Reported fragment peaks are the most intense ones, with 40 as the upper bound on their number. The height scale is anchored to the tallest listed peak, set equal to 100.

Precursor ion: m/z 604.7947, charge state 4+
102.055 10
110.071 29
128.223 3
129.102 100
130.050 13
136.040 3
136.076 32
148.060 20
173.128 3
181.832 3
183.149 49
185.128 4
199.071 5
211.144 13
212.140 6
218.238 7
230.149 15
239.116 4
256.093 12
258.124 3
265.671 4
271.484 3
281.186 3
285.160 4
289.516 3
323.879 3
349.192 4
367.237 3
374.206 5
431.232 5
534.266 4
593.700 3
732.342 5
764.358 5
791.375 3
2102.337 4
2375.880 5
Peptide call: TKPIYGVQFHPEVAHTEYGNE - 0.60 or something unlisted - 0.40
Observed mass: 2415.150 Da
Assignments: 148.060 = y1 +E, 230.149 = b2 +TK, 130.050 = y1-H2O, 212.140 = b2-H2O, 374.206 = int. PIY, 431.232 = int. PIYG, 534.266 = int. PEVAH, 102.055 = imm(E), 110.071 = imm(H), 136.076 = imm(Y)

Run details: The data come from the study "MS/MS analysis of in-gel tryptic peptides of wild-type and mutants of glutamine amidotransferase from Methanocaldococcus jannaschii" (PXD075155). This one is from Methanocaldococcus jannaschii. Conditions of this sample: material: purified recombinant glutamine amidotransferase, in-gel tryptic peptides; genotype: D110N substitution. The proteins had been digested by trypsin. The spectra were recorded on Q Exactive HF.